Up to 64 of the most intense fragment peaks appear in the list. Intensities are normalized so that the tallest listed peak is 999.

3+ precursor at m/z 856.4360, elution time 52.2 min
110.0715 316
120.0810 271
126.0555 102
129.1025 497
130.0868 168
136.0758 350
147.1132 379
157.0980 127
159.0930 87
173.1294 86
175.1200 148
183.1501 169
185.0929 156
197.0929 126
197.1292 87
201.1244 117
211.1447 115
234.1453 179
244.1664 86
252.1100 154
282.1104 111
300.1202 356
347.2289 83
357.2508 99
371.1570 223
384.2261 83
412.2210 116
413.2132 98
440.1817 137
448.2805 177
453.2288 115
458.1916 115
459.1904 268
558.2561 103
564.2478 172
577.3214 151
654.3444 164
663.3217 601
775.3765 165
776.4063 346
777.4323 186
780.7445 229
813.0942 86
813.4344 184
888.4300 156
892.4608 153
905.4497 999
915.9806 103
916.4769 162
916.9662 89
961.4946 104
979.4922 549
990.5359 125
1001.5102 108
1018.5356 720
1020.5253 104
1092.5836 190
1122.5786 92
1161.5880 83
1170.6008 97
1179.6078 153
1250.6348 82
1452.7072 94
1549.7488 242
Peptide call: NHPSQVIEIPSDASLSDTVETLSK
Estimated probability: 0.99
Alternative assignments: nothing close
Chemical formula: C109H179N29O42; Monoisotopic mass: 2566.2762 Da; Mass error: +3.9 ppm; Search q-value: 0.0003; Protein match: CBS domain-containing protein (CAMPLR22A2D_LOCUS2805, A0A9R1JG43); Location: 49-72; Species: Triticum aestivum; Residues the ladder does not order: N1-H2, P3-Q5, S11-D12, T18-V19
Fragment matches: 110.0715 is imm(H), 129.1025 is y1-H2O+, 130.0868 is y1-NH3+, 147.1132 is y1+, 157.0980 is int. PS-CO, 173.1294 is int. SL-CO, 183.1501 is int. IP-CO, 185.0929 is int. PS, 201.1244 is int. SL, 211.1447 is int. IP, 234.1453 is y2+, 252.1100 is b2+, 282.1104 is int. PSD-H2O, 300.1202 is int. PSD, 347.2289 is y3+, 371.1570 is int. PSDA, 412.2210 is int. PSQV, 448.2805 is y4+, 453.2288 is b8++, 458.1916 is int. PSDAS, 564.2478 is b5+, 577.3214 is y5+, 654.3444 is int. PSQVIE, 663.3217 is b6+, 775.3765 is y15++, 776.4063 is b7+, 777.4323 is y7+, 888.4300 is b8-NH3+, 892.4608 is y8+, 905.4497 is b8+, 961.4946 is y9-H2O+, 979.4922 is y9+, 990.5359 is a9+, 1001.5102 is b9-NH3+, 1018.5356 is b9+, 1092.5836 is y10+, 1161.5880 is y11-H2O+, 1179.6078 is y11+, 1250.6348 is y12+, 1452.7072 is y14+, 1549.7488 is y15+

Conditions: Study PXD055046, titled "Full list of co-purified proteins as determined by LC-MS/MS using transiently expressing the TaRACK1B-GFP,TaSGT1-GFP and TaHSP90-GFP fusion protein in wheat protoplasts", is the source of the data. Sample: Triticum aestivum. Sample details: material: protoplasts; genotype: transient expression of TaSGT1-GFP; treatment: bait TaSGT1-GFP; time: 16 h after transfection; extract: immunoprecipitation eluate. The proteins underwent trypsin digestion. Fragmentation type: HCD.